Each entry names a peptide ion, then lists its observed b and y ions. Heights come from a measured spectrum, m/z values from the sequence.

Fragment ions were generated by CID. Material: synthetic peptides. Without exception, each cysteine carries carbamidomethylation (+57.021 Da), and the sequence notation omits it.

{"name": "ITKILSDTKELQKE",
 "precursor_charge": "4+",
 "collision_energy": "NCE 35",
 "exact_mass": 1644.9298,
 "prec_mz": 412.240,
 "productMz": [148.060,172.121,215.139,259.153,276.155,285.205,292.499,323.674,328.721,330.842,334.206,343.234,377.220,386.234,387.721,397.547,404.214,436.758,456.318,457.601,495.759,500.299,511.623,517.298,539.275,565.327,569.402,595.817,621.869,646.341,652.359,656.434,685.898,716.406,771.461,774.436,872.509,875.483,990.510,1077.542],
 "relInt": [9,1,18,2,13,12,5,2,6,2,2,10,11,29,11,6,4,1,17,7,50,31,999,8,183,3,9,28,2,14,95,2,4,1,1,1,1,1,1,1],
 "annotation": ["y1","b3^2","b2","y4^2","y2","b5^2","y7^3","y5^2","b6^2","y8^3","b9^3","b3","b10^3","b7^2","y6^2","y10^3","y3","b8^2","b4","b12^3","y8^2","b13^3","y13^3","y4","y9^2","b10^2","b5","y10^2","b11^2","y5","y11^2","b6","b12^2","y12^2","b7","y6","b8","y7","y8","y9"]}

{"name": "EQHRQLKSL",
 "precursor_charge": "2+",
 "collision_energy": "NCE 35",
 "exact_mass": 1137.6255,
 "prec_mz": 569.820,
 "productMz": [219.134,258.108,276.138,340.167,347.229,395.167,396.709,441.269,460.313,460.757,504.273,505.299,551.268,679.327,744.473,792.411,881.532,920.506],
 "relInt": [24,53,6,30,216,88,106,216,5,999,610,211,100,67,101,570,155,76],
 "annotation": ["y2","b2","b4^2","b5^2","y3","b3","b6^2","y7^2","y4","b7^2","b8^2","y8^2","b4","b5","y6","b6","y7","b7"]}

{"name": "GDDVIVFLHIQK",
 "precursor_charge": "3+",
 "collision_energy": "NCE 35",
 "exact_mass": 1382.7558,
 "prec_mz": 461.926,
 "productMz": [138.089,147.113,173.056,263.161,275.171,288.083,319.703,387.151,388.255,393.237,442.771,499.313,525.314,548.847,555.303,599.304,606.361,619.332,638.398,663.874,746.372,785.467,884.535,996.515,997.619],
 "relInt": [1,4,53,5,3,60,6,92,30,74,321,999,5,218,8,16,679,8,5,7,2,17,2,1,1],
 "annotation": ["y2^2","y1","b2","y4^2","y2","b3","y5^2","b4","y3","y6^2","y7^2","y8^2","y4","y9^2","b10^2","b6","y10^2","b11^2","y5","y11^2","b7","y6","y7","b9","y8"]}

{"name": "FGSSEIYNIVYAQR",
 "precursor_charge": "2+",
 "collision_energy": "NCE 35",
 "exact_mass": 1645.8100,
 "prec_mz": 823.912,
 "productMz": [292.129,303.178,374.215,379.161,432.240,508.204,537.278,570.314,621.288,634.835,636.346,678.351,721.867,749.430,750.378,784.351,863.473,898.394,1011.478,1026.537,1110.547,1139.621,1268.663,1273.610,1344.647,1355.695,1472.706],
 "relInt": [12,55,250,9,7,59,999,4,108,4,565,15,32,185,67,116,418,47,217,761,387,299,59,175,54,27,74],
 "annotation": ["b3","y2","y3","b4","y7^2","b5","y4","y9^2","b6","y10^2","y5","y11^2","y12^2","y6","y13^2","b7","y7","b8","b9","y8","b10","y9","y10","b11","b12","y11","b13"]}

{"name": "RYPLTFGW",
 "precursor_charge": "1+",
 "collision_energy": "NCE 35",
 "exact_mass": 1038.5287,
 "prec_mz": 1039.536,
 "productMz": [320.172,409.187,417.224,510.235,530.309,623.319,631.356,720.372,778.425,835.446,883.435],
 "relInt": [118,25,30,113,100,56,125,660,200,999,636],
 "annotation": ["b2","y3","b3","y4","b4","y5","b5","y6","b6","b7","y7"]}

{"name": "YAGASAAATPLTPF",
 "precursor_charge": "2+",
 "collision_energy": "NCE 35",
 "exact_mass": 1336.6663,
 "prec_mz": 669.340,
 "productMz": [235.108,263.139,292.129,363.166,364.187,450.198,521.235,574.324,592.273,663.310,675.371,746.408,764.357,817.445,861.410,888.483,974.494,975.515,1075.542,1103.573,1172.595,1174.610],
 "relInt": [4,514,5,14,104,7,63,781,84,10,34,363,613,63,4,14,164,86,999,13,57,4],
 "annotation": ["b2","y2","b3","b4","y3","b5","b6","y5","b7","b8","y6","y7","b9","y8","b10","y9","b11","y10","b12","y12","b13","y13"]}

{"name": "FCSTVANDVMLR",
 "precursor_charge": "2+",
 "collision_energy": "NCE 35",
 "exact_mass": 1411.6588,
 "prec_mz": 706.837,
 "productMz": [288.203,308.106,374.195,395.138,419.243,459.247,496.186,509.771,518.312,553.287,595.254,633.302,633.339,666.292,747.382,780.334,818.419,895.361,917.487,994.430,1018.535,1105.567,1125.470,1238.554,1265.598],
 "relInt": [61,180,28,38,179,28,17,24,225,29,175,174,174,71,264,17,999,28,236,51,149,644,47,57,22],
 "annotation": ["y2","b2","y6^2","b3","y3","y8^2","b4","y9^2","y4","y10^2","b5","y11^2","y5","b6","y6","b7","y7","b8","y8","b9","y9","y10","b10","b11","y11"]}

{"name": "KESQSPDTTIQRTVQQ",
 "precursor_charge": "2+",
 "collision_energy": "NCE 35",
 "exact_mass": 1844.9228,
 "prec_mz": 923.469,
 "productMz": [258.145,275.135,345.177,374.203,437.201,473.235,475.251,487.275,537.799,544.267,560.267,595.312,608.296,631.352,657.320,686.347,687.355,736.871,759.411,772.347,786.405,794.900,850.434,859.421,872.495,873.395],
 "relInt": [8,5,67,8,8,48,6,15,2,27,125,20,14,299,38,111,44,90,534,999,442,225,866,438,236,209],
 "annotation": ["b2","y2","b3","y3","b8^2","b4","y4","y8^2","y9^2","b10^2","b5","y10^2","b11^2","y5","b6","b12^2","y12^2","b13^2","y6","b7","b14^2","y14^2","b15^2","y15^2","y7","b8"]}

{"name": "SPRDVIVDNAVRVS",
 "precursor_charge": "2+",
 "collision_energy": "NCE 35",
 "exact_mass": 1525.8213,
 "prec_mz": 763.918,
 "productMz": [341.193,361.219,380.701,384.224,430.235,456.220,460.288,498.759,531.325,534.278,536.311,555.289,645.368,661.862,668.373,671.875,711.397,720.402,767.441,859.463,882.468,972.547,996.511,1067.548,1071.616,1166.616,1186.643,1322.718,1342.744,1439.797],
 "relInt": [28,22,3,18,5,91,15,10,28,42,4,31,999,582,76,190,329,91,34,110,979,104,28,53,140,43,120,1,1,1],
 "annotation": ["b3","y3","y7^2","b7^2","y8^2","b4","y4","b9^2","y5","b10^2","y10^2","b5","y6","b12^2","b6","y12^2","b13^2","y13^2","b7","y8","b8","y9","b9","b10","y10","b11","y11","b12","y12","y13"]}

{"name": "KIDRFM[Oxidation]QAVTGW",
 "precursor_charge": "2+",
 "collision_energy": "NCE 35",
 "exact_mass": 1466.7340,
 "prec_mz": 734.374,
 "productMz": [205.097,242.186,262.119,357.213,363.166,404.213,462.235,468.242,503.761,513.314,533.272,553.295,556.271,603.819,613.785,632.329,660.383,661.330,670.327,807.418,808.366,935.477,955.434,1006.514,1105.582,1111.535,1206.630,1226.562,1263.651,1339.646],
 "relInt": [3,17,115,144,276,29,125,74,227,174,111,741,45,999,92,946,382,666,307,226,125,235,91,297,981,168,61,108,150,92],
 "annotation": ["y1","b2","y2","b3","y3","b6^2","y4","b7^2","b8^2","b4","y5","b9^2","y9^2","b10^2","y10^2","b11^2","b5","y6","y11^2","b6","y7","b7","y8","b8","b9","y9","b10","y10","b11","y11"]}

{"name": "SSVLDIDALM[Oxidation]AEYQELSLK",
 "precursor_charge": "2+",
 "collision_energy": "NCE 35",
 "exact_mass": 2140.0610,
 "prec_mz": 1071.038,
 "productMz": [347.229,387.224,460.313,502.251,540.782,589.356,614.300,615.335,706.361,717.414,730.362,763.874,801.399,820.416,877.930,880.477,914.483,984.006,1009.520,1027.522,1061.518,1080.557,1132.555,1227.593,1261.598,1340.677,1411.714,1424.661,1526.741,1552.720,1639.825,1681.763,1754.852,1794.847,1867.936,1881.879,1967.004,1994.963],
 "relInt": [165,22,118,82,2,150,7,110,6,201,79,14,127,30,19,500,196,31,487,20,51,565,115,999,174,576,406,102,690,106,143,85,135,216,10,48,1,31],
 "annotation": ["y3","b4","y4","b5","y9^2","y5","y10^2","b6","y12^2","y6","b7","y13^2","b8","y14^2","y15^2","y7","b9","y17^2","y8","y18^2","b10","y9","b11","y10","b12","y11","y12","b13","y13","b14","y14","b15","y15","b16","y16","b17","y17","b18"]}

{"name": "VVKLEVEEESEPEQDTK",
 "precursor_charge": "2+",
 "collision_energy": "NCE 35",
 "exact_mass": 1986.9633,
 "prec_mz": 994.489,
 "productMz": [327.239,363.187,440.323,467.212,491.246,528.285,531.733,569.366,596.254,620.289,636.322,668.434,684.848,710.310,717.341,749.370,797.477,813.399,831.373,846.384,870.912,895.421,921.436,926.519,933.416,944.955,1055.562,1062.459,1142.594,1191.501,1271.637,1320.544,1368.689,1419.612,1497.732,1548.655,1625.791,1661.739,1740.817,1789.834,1841.865],
 "relInt": [8,29,65,6,47,1,2,81,2,19,2,125,6,9,999,3,98,7,5,167,11,368,15,144,361,71,236,210,162,301,732,404,14,307,92,255,96,211,237,15,24],
 "annotation": ["b3","y3","b4","y8^2","y4","b9^2","y9^2","b5","y10^2","y5","b11^2","b6","b12^2","y12^2","y6","b13^2","b7","b14^2","y14^2","y7","b15^2","y15^2","b16^2","b8","y8","y16^2","b9","y9","b10","y10","b11","y11","b12","y12","b13","y13","b14","y14","b15","y15","b16"]}